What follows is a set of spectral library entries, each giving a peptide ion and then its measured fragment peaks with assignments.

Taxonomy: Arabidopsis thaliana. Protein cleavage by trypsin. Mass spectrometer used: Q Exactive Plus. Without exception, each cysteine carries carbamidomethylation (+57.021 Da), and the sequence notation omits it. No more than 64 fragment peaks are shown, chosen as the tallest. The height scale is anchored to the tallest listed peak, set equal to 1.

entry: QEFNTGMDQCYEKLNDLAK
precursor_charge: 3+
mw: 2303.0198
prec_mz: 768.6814
productMz: [159.112,169.133,178.053,187.108,195.014,195.076,201.123,208.046,210.025,210.041,211.009,212.021,212.102,213.087,216.098,217.081,218.149,230.113,240.098,241.079,249.123,258.108,260.197,262.118,276.134,277.118,331.236,347.010,362.039,404.033,457.174,560.306,603.243,673.388,682.830,683.335,691.342,748.857,762.677,790.386,801.479,814.376,814.880,842.886,863.923,893.412,895.920,896.432,905.342,919.427,930.523,941.917,950.435,978.395,1018.498,1023.968,1060.510,1069.571,1093.586,1146.559,1253.618,1259.724,1276.647,1293.630]
I: [0.18,0.04,0.21,0.08,0.07,0.07,0.04,0.14,1.00,0.06,0.04,0.22,0.06,0.05,0.07,0.06,0.14,0.12,0.10,0.05,0.07,0.14,0.05,0.09,0.05,0.05,0.09,0.05,0.04,0.04,0.05,0.06,0.05,0.10,0.05,0.05,0.06,0.12,0.08,0.12,0.10,0.05,0.06,0.23,0.05,0.14,0.08,0.04,0.06,0.10,0.06,0.06,0.09,0.05,0.11,0.09,0.04,0.05,0.08,0.05,0.08,0.06,0.05,0.04]
annotation: [null,null,null,null,null,null,"y2-NH3",null,null,null,null,null,null,null,null,null,"y2","a2","b2-H2O","b2-NH3",null,"b2",null,null,null,null,"y3",null,null,null,null,"y5","b5-NH3","y6","y11-NH3²⁺","y11-NH3²⁺ 13C","y11²⁺","y12²⁺","precursor-H2O³⁺",null,"y7","y13²⁺","y13²⁺ 13C","y14²⁺",null,"y15²⁺",null,null,"b8-H2O",null,"y8","y16-NH3²⁺","y16²⁺","b16-H2O²⁺",null,"y17²⁺",null,null,"y9",null,"y10",null,null,null]
Certainty: firm, 99%

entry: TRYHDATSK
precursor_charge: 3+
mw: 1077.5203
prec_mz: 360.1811
productMz: [84.081,86.097,88.040,101.006,104.053,110.072,113.072,120.081,129.102,130.087,133.986,135.981,136.076,143.118,147.113,157.134,163.075,169.134,171.076,173.129,175.119,187.071,187.144,189.087,199.107,201.123,205.915,207.911,210.026,216.135,223.926,225.922,234.145,241.130,241.936,243.632,243.932,244.166,258.159,260.197,265.646,279.643,283.909,301.163,335.193,337.156,337.196,372.674,388.218,393.224,406.230,414.194,421.219,457.710,472.296,473.278,475.720,517.339,518.338,521.257,558.276,601.363,605.314,673.303]
I: [1.00,0.69,0.06,0.16,0.11,0.25,0.05,0.13,0.73,0.35,0.04,0.06,0.10,0.05,0.44,0.05,0.08,0.09,0.06,0.30,0.14,0.06,0.04,0.04,0.05,0.07,0.21,0.13,0.08,0.07,0.05,0.04,0.18,0.07,0.05,0.45,0.04,0.05,0.09,0.06,0.47,0.19,0.04,0.13,0.09,0.63,0.04,0.24,0.04,0.04,0.09,0.19,0.06,0.05,0.09,0.04,0.05,0.05,0.13,0.15,0.07,0.06,0.04,0.07]
annotation: ["imm K-NH3",null,"imm D",null,null,"imm H",null,null,"y1-H2O","y1-NH3",null,null,"imm Y",null,"y1",null,null,null,null,null,null,null,null,null,null,null,null,null,null,"y2-H2O",null,null,"y2","b2-NH3",null,null,null,null,"b2",null,null,"b4²⁺",null,null,"y3","b5²⁺",null,"b6²⁺","y4-H2O","a3","y4","b7-H2O²⁺","b3","b8-H2O²⁺",null,null,null,null,null,"y5","b4",null,null,"b5"]
Certainty: firm, 99%